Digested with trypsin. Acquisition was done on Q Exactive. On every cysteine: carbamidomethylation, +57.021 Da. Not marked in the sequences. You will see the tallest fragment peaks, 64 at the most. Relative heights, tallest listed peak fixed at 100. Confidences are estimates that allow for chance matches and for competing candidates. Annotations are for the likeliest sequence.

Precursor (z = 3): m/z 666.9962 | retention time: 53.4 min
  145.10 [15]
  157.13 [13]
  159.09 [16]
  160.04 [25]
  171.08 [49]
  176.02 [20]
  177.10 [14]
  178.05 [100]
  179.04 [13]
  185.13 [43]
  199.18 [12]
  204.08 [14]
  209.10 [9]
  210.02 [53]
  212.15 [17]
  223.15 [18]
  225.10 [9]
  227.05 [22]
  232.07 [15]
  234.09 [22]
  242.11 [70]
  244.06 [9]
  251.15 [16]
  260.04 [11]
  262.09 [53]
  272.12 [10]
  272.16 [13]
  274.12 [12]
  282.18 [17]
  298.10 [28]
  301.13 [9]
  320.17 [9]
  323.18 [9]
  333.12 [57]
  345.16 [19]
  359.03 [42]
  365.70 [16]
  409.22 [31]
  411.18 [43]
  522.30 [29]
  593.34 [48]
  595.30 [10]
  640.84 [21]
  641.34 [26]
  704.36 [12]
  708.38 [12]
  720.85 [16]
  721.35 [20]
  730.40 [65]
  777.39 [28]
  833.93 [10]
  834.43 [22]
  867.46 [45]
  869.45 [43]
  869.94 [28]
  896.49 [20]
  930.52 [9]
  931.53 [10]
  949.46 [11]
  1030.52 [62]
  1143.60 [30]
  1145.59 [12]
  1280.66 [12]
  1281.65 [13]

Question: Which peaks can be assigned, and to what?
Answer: y_1 +R[+10.0083] at 185.13; y_2 +S at 272.16; y_3 +H at 409.22; y_4 +L at 522.30; y_5 +A at 593.34; y_6 +H at 730.40; y_6++ at 365.70; y_7 +H at 867.46; y_8 +Y at 1030.52; y_9 +I at 1143.60; y_10 +H at 1280.66; y_10++ at 640.84; y_11++ +C at 720.85; y_12++ +L at 777.39; y_13++ +I at 833.93; y_14++ +A at 869.45; y_15++ +C at 949.46; b_2 +TC at 262.09; b_3 +A at 333.12; a_2 at 234.09; int(CA-CO) at 204.08; int(HA) at 209.10; int(HI-CO) at 223.15; int(HS) at 225.10; int(CA) at 232.07; int(HI) at 251.15; int(LC) at 274.12; int(CH) at 298.10; int(YH) at 301.13; int(CAI) at 345.16; int(LCH) at 411.18; y_10++ isotope at 641.34; y_11++ isotope at 721.35

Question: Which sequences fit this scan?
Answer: TCAILCHIYHHALHSR[+10.0083] (99%)

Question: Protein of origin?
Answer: Eukaryotic translation initiation factor 3 subunit C-like protein (EIF3CL, B5ME19), residues 567 to 582; it is shared, with other genes numbering 1.